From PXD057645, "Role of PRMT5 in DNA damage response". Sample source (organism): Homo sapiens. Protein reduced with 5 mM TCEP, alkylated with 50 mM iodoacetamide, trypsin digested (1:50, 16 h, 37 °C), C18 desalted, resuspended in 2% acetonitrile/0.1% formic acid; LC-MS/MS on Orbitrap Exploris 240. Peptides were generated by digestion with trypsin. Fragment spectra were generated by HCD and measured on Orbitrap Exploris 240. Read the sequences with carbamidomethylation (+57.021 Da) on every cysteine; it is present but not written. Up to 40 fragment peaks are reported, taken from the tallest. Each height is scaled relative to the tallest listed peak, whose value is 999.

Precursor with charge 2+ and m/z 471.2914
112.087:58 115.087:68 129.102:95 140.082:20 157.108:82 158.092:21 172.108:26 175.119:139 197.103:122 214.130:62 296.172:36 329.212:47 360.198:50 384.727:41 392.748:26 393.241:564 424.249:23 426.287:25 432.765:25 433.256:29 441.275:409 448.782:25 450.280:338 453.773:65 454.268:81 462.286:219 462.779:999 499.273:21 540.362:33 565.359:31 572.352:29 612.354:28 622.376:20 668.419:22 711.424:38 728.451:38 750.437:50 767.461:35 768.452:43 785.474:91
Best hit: GRVIRGQR
Est. probability: 95%
Elemental formula: C38H72N18O10
Calculated monoisotopic mass: 940.5679 Da
Mass error: +0.4 ppm
Share of listed intensity explained: 50%
Backbone bonds with an ion: 4 of 7
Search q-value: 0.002
Species: Homo sapiens
Observed mass: 940.568 Da
Order taken from the database: G1-R2, V3-I4, G6-Q7
Labelled peaks:
| m/z | ion |
|---|---|
| 112.09 | imm. R-NH3 |
| 157.11 | y1-H2O+ |
| 158.09 | y1-NH3+ |
| 175.12 | y1+ |
| 197.10 | b2-NH3+ |
| 214.13 | b2+ |
| 296.17 | b3-NH3+ |
| 360.20 | y3+ |
| 426.29 | b4+ |
| 462.29 | p-H2O++ |
| 462.78 | p-NH3++ |
| 499.27 | y4-NH3+ |
| 565.36 | b5-NH3+ |
| 612.35 | y5-NH3+ |
| 622.38 | b6-NH3+ |
| 711.42 | y6-NH3+ |
| 728.45 | y6+ |
| 750.44 | b7-NH3+ |
| 767.46 | b7+ |